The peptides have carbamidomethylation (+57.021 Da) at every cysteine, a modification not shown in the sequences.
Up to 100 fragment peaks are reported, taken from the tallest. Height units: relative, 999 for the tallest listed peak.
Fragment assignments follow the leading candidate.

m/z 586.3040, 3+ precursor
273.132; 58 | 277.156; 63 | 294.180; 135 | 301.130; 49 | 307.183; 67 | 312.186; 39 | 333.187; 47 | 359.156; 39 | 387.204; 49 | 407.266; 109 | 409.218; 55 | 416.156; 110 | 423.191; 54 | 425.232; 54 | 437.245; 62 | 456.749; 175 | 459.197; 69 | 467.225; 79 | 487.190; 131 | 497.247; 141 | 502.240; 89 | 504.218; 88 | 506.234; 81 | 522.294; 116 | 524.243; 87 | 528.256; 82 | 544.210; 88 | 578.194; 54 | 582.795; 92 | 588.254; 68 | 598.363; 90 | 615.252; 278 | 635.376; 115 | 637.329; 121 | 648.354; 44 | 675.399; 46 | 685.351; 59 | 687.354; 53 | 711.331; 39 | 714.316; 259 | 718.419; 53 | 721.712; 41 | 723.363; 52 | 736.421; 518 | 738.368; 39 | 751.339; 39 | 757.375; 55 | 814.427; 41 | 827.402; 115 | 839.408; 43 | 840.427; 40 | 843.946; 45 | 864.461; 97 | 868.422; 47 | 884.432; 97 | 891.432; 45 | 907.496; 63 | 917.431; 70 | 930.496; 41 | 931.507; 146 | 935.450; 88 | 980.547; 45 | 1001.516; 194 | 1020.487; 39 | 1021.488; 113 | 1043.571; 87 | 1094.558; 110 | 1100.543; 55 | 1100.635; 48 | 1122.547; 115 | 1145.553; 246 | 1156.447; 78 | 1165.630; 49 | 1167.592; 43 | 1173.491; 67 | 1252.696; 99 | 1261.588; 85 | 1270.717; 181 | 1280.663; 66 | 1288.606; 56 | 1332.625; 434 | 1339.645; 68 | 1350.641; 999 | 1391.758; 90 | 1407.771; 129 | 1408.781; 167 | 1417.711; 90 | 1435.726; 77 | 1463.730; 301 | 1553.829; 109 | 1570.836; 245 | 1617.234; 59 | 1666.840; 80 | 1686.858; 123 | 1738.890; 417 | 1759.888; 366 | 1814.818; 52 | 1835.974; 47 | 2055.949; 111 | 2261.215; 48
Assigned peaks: y2-17 (277.16), y2 (294.18), int(YH) (301.13), y3 (407.27), int(LGHT) (409.22), int(DYH) (416.16), y7(2+) (437.25), y8-18(2+) (456.75), a4 (459.20), int(HTLD) (467.23), b4 (487.19), b9-18(2+) (502.24), y4 (522.29), int(YHQV) (528.26), b5 (615.25), y5 (635.38), b6 (714.32), y6-18 (718.42), b13-18(2+) (723.36), y6 (736.42), b7 (827.40), b8 (884.43), y8 (930.50), b9 (1021.49), y9 (1043.57), b10 (1122.55), y11-18 (1252.70), y11 (1270.72), b12-18 (1332.63), b12 (1350.64), y12 (1407.77), y12 13C (1408.78), a13 (1435.73), b13 (1463.73), y13-17 (1553.83), y13 (1570.84)
Proposed peptides:
1. ADYHQVLGHTLDIFK, 99%
Elemental formula: C81H121N21O23
Theoretical neutral mass: 1755.8944 Da
Cleavages seen: 12 of 14
Protein match: DNA topoisomerase 3-beta-1 (Top3b, Q9Z321)
Position in protein: 576-590
Measured neutral mass: 1755.890 Da

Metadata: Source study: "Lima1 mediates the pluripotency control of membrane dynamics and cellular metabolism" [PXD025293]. Source species: Mus musculus. The sample: treatment: proximity-dependent biotinylation of Lima1 interactors; extract: anti-biotin antibody enrichment of biotinylated peptides. The digesting enzyme was trypsin. The instrument was timsTOF Pro. The peak lists were processed by MaxQuant, which moves fragments of known charge to their 1+ m/z.